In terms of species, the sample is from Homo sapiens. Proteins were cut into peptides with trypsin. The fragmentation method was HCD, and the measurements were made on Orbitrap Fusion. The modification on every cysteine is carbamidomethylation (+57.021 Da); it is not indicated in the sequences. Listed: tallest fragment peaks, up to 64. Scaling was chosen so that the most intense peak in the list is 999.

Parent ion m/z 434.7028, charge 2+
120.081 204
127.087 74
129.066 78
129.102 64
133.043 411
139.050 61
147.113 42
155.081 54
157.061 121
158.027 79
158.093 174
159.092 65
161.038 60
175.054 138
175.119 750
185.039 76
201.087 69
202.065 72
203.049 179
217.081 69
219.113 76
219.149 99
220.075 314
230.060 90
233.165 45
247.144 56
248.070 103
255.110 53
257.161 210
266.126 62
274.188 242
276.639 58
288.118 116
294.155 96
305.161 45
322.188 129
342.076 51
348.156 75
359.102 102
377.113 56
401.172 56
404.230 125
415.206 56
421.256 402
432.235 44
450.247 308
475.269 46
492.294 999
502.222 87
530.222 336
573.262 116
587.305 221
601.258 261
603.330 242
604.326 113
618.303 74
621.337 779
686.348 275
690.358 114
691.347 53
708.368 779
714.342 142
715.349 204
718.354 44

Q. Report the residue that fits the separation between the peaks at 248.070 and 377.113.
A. The observed gap, 129.043, agrees with the residue mass of glutamate (E), 129.043.

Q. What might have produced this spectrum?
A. {"CSEAFVR": 0.99}

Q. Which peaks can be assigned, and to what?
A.
mz,ion
492.294,y4
621.337,y5
708.368,y6
175.119,y1
133.043,a1
421.256,y3
220.075,a2
274.188,y2
603.330,y5-H2O
257.161,y2-NH3
120.081,imm(F)
158.093,y1-NH3
404.230,y3-NH3
288.118,internal SEA
690.358,y6-H2O
248.070,b2
359.102,b3-H2O
219.149,internal FV-CO
230.060,b2-H2O
219.113,internal AF
348.156,internal EAF
217.081,internal SE
201.087,internal EA
247.144,internal FV
377.113,b3
691.347,y6-NH3
475.269,y4-NH3